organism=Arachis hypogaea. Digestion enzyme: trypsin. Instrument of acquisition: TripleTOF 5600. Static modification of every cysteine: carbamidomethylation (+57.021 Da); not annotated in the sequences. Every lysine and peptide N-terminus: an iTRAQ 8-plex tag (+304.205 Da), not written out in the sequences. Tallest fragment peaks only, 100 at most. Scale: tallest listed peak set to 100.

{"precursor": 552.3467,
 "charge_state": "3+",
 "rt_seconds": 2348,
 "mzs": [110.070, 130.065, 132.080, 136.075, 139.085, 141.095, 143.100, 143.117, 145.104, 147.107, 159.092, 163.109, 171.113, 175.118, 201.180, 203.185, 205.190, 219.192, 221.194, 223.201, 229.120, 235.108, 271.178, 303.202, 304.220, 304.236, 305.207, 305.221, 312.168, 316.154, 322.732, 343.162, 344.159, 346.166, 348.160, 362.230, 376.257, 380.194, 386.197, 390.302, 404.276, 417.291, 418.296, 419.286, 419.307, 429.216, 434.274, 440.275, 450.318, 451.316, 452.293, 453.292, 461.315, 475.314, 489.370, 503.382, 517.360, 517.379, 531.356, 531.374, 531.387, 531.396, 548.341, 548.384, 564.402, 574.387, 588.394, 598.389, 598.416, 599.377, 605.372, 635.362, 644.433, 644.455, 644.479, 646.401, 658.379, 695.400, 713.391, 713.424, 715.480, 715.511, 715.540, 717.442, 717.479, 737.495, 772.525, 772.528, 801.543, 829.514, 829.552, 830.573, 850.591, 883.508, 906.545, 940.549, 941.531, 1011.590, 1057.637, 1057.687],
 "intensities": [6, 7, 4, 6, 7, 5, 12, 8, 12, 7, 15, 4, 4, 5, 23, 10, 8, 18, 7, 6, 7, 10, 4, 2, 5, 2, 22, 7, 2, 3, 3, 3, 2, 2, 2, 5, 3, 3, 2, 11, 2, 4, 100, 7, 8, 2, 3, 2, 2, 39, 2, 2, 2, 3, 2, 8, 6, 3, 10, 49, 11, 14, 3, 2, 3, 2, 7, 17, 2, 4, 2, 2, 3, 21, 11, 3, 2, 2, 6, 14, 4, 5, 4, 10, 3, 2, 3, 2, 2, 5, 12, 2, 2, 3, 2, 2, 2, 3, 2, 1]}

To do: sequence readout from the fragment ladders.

The precursor has m/z 552.3467 and charge 3+, which gives a neutral mass of 1654.018 Da.

We read the y series from the C-terminus, starting from water plus a proton (19.018):
y1 451.316: +432.298 = K(+304.21)
y2 598.389: +147.073 = F
y3 713.424: +115.035 = D
y? 940.549: +227.125 = a gap (could be A + R, or L/I + N, or Q + V, in either order)
y? 1011.590: +71.041 = A
Subtract the last y ion from the whole peptide (MH+): 643.44 = an unresolved gap

b series, read from the N-terminus, starting from a proton (1.007):
b1 418.296: +417.289 = L/I with the terminal +304.21
b2 531.387: +113.091 = L/I
b3 644.455: +113.068 = L/I
b4 715.511: +71.056 = A
b5 772.525: +57.014 = G
b6 829.552: +57.027 = G

b 829.552 plus y 713.424 differs from the neutral mass plus two protons by 113.06 = L/I

Calculated mass 1654.028 Da; matched peptide LILAGGLDFK. The mass differences alone cannot distinguish L from I.

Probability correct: 99%
Fragment annotation:
451.316 → y1
598.389 → y2
713.424 → y3
883.508 → y5
940.549 → y6
1011.590 → y7
418.296 → b1
531.387 → b2
644.455 → b3
715.511 → b4
772.525 → b5
829.552 → b6
1057.637 → b8
695.400 → y3-H2O
390.302 → a1
503.382 → a2
343.162 → internal-GGLD